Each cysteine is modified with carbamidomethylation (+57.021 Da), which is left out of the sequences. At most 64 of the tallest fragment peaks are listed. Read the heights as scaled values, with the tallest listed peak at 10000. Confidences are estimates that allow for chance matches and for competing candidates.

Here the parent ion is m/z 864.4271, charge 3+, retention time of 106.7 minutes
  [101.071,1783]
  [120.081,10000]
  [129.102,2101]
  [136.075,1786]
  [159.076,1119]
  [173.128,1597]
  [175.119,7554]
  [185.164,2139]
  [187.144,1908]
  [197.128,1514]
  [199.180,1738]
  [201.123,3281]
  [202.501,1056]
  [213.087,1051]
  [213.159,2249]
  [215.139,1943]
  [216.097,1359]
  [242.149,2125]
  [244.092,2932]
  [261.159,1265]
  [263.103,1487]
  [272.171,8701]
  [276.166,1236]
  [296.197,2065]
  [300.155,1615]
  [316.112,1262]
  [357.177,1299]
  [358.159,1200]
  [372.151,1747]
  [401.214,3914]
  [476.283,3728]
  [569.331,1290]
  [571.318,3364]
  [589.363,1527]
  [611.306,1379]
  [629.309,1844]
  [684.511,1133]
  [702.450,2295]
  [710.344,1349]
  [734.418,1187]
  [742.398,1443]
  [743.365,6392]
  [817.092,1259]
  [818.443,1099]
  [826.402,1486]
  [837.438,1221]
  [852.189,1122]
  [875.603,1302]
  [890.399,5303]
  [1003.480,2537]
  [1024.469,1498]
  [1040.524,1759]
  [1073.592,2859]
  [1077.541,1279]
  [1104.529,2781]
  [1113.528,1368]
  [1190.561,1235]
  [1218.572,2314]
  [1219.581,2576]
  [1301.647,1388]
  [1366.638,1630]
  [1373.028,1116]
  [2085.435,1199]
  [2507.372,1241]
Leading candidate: VTIEDAIGADQIFNTLM(ox)GDAVEPR
Posterior probability: 99%
Mods: oxidation on M17
Chemical formula: C111H179N29O40S
Calculated mass: 2590.2585 Da
Backbone bonds with an ion: 13 of 23
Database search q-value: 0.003
Assignments: y1 (175.119), y2 (272.171), y3 (401.214), y5 (571.318), y7 (743.365), y8 (890.399), y9 (1003.480), y10 (1104.529), y11 (1218.572), b2 (201.123), b6 (629.309), b7 (742.398), b11 (1113.528), y8-CH4SO (826.402), y12-CH4SO (1301.647), b3-H2O (296.197), b6-H2O (611.306), a2 (173.128), internal TI-CO (187.144), internal TI-H2O (197.128), internal TI (215.139), internal NT (216.097), internal QI (242.149), internal DQ (244.092), internal IF (261.159), internal DAI (300.155), internal EDA (316.112), internal DQI (357.177), internal IED (358.159), internal GADQ (372.151), Q immonium (101.071), F immonium (120.081), y11 13C (1219.581)

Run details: Digestion protease: trypsin. MS instrument: Q Exactive HF.